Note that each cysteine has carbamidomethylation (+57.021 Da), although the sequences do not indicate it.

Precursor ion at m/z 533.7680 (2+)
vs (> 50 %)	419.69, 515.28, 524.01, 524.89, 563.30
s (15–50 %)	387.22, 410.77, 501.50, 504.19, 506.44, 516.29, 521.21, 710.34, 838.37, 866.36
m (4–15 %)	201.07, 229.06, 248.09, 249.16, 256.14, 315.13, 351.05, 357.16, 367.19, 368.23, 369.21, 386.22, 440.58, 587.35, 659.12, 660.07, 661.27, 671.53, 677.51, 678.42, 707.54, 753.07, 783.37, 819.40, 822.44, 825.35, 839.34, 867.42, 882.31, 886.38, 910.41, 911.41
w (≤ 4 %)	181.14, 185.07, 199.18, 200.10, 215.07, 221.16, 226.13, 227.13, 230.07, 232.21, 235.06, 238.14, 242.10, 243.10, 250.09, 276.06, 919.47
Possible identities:
#1 DIQM[+15.9949]PDGIR[+6.0201], high, 98%
PTMs: oxidation on M4 and a heavy SILAC label on R9; Molecular formula: C37[13C]6H73N13O16S; Monoisotopic mass: 1065.5220 Da; Share of listed intensity explained: 44%; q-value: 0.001; Protein: Cytoplasmic dynein 1 heavy chain 1 (DYNC1H1, Q14204); Protein positions: 4293-4301
Ion assignments:
181.14 y1
201.07 a2
229.06 b2
357.16 b3
410.77 y7-H2O++
419.69 y7++
504.19 b4
524.89 p-H2O++
563.30 y5
710.34 y6
838.37 y7
839.34 y7 isotope
886.38 b8

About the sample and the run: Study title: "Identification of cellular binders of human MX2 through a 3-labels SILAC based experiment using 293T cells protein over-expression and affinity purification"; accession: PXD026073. Material from Homo sapiens was analysed. The sample: strain: 293T; material: cell lysate; extract: streptavidin affinity purification. The proteins were cleaved with trypsin. Tandem mass spectra were obtained on LTQ Orbitrap Velos. Fragments were measured at unit resolution, so match them within 0.5 m/z.